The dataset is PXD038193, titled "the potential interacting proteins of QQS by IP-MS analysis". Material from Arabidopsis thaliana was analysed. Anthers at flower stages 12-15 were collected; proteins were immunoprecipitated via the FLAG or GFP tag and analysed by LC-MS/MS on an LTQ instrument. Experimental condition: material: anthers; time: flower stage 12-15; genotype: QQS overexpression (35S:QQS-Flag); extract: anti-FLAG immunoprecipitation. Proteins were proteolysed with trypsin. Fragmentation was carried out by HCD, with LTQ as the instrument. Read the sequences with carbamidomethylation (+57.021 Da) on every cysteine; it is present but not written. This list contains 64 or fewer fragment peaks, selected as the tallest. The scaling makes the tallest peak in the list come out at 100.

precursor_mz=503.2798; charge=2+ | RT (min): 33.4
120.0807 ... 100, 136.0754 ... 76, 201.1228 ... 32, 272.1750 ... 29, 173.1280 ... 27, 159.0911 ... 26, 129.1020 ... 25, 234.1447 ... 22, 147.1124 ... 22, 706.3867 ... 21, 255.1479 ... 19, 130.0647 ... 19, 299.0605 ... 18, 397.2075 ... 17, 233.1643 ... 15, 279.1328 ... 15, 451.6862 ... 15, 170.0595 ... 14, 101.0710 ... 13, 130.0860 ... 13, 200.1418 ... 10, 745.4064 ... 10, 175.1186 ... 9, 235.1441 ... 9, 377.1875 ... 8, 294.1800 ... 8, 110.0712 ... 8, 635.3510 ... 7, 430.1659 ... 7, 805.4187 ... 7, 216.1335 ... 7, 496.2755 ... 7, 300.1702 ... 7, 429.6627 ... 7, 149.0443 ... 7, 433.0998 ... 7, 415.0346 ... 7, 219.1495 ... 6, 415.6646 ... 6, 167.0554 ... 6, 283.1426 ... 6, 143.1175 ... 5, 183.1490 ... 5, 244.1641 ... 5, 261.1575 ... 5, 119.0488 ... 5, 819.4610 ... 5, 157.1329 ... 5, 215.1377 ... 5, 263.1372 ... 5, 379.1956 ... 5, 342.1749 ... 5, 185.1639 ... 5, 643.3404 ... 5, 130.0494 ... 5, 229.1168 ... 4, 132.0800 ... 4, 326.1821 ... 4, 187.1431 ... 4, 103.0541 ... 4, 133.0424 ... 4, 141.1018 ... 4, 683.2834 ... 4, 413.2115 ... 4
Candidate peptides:
#1 WLAAGAAAFK - 99%
Monoisotopic mass: 1004.5444 Da; Explained intensity: 32%; Backbone bonds with an ion: 4 of 9; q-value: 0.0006; Observed mass: 1004.545 Da; Residues the ladder does not order: W1-L2, A4-A8
Labelled peaks: 120.0807 immonium F, 129.1020 y1-H2O, 130.0860 y1-NH3, 147.1124 y1, 159.0911 immonium W, 272.1750 a2, 294.1800 y2, 300.1702 b2, 635.3510 y7, 706.3867 y8